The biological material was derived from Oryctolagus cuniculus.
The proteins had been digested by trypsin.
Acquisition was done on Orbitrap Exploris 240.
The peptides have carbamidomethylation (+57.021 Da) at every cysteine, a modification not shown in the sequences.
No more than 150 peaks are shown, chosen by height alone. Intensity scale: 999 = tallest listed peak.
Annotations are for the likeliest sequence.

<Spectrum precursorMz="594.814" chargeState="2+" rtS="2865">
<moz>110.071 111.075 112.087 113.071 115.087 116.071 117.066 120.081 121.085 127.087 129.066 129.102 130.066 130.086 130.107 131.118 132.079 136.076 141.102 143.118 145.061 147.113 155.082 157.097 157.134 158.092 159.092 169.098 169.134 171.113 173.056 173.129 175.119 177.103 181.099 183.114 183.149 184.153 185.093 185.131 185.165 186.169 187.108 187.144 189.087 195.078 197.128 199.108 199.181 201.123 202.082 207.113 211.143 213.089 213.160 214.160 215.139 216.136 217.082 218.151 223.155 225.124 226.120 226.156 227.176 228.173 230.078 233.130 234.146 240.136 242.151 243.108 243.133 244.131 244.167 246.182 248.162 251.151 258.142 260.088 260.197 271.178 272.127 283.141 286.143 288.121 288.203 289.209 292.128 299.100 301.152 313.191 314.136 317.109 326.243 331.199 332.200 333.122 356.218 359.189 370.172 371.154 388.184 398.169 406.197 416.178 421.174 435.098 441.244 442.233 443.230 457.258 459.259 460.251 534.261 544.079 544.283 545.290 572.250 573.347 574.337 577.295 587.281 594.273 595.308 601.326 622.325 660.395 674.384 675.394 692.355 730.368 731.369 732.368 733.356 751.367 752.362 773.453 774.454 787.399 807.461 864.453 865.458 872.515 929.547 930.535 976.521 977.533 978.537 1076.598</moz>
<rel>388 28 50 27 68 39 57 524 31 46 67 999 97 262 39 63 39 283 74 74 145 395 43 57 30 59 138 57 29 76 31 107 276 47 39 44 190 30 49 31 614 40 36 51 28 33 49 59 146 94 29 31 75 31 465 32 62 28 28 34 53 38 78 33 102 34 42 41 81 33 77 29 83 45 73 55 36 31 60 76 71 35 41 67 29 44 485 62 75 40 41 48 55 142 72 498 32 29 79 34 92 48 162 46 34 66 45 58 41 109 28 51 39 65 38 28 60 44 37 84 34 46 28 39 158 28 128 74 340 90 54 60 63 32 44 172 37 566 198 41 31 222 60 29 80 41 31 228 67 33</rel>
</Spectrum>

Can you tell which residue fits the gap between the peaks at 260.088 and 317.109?
A difference of 57.021 is observed; it matches glycine (G), residue mass 57.021.

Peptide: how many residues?
The peptide has 12 residues.

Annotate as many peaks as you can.
112.087 -> imm. R-NH3, 117.066 -> a2+, 145.061 -> b2+, 158.092 -> y1-NH3+, 175.119 -> y1+, 230.078 -> int GDG, 260.088 -> b3+, 271.178 -> y2-NH3+, 272.127 -> int DGV, 288.203 -> y2+, 289.209 -> y2+ isotope, 299.100 -> b4-H2O+, 317.109 -> b4+, 388.184 -> a5+, 398.169 -> b5-H2O+, 416.178 -> b5+, 443.230 -> y4-NH3+, 460.251 -> y4+, 674.384 -> y6+, 773.453 -> y7+, 774.454 -> y7+ isotope, 872.515 -> y8+, 929.547 -> y9+

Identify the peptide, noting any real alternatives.
SGDGVVTLGDLR [0.99]
Another precursor seems to contribute: IVILEYQPSK [z=2] - 147.113 -> y1+, 213.160 -> b2+, 234.146 -> y2+, 326.243 -> b3+, 331.199 -> y3+, 459.259 -> y4+, 622.325 -> y5+, 751.367 -> y6+, 864.453 -> y7+, 977.533 -> y8+, 1076.598 -> y9+